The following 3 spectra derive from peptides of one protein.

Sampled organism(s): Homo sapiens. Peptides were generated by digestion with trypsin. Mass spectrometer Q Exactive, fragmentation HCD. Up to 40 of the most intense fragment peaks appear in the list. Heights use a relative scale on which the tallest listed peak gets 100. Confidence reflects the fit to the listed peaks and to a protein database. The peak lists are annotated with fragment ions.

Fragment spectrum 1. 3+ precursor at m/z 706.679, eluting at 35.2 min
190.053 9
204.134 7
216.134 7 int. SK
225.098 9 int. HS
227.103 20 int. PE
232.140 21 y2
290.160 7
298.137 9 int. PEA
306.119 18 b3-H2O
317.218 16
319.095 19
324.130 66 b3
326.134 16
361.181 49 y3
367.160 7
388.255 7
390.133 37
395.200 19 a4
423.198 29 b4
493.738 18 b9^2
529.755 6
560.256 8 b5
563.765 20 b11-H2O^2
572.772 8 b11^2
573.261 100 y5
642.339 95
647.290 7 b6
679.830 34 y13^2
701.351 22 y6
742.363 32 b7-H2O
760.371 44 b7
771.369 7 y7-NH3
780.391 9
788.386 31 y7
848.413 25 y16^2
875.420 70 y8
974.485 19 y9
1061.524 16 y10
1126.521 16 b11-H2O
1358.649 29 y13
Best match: GEHVHSLPEASVSSKPDEGR (99%)

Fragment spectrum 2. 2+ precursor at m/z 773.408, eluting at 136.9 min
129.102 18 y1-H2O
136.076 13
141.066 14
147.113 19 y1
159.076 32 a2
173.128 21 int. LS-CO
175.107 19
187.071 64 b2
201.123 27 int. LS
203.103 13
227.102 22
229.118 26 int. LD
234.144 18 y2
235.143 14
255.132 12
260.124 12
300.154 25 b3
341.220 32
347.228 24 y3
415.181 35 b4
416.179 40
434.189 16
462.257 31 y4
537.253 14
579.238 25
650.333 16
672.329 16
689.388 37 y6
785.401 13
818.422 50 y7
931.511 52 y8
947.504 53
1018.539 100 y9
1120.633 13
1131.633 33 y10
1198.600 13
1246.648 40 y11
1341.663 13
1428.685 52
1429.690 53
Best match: GELDLSLENLDLSK (99%)

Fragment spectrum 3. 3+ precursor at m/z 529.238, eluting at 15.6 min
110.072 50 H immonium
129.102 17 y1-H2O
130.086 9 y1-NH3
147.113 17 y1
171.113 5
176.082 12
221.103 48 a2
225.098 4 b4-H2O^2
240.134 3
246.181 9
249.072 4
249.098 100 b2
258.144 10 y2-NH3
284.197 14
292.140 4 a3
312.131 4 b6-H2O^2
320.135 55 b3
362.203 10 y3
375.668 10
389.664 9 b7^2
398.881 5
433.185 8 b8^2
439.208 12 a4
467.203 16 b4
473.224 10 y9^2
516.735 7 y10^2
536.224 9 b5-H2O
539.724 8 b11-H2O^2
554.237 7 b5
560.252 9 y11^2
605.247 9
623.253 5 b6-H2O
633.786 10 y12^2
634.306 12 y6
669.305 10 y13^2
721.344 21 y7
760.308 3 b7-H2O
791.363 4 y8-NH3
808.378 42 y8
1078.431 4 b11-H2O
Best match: (pyro)-QHAFSSHSSGSQSQK (99%)

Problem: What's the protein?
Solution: OTU domain-containing protein 4 (OTUD4, Q01804).

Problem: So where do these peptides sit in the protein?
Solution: QHAFSSHSSGSQSQK (389-403), GELDLSLENLDLSK (888-901), GEHVHSLPEASVSSKPDEGR (917-936).

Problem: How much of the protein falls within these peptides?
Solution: The protein has 1114 residues and they cover 49 of them (4%).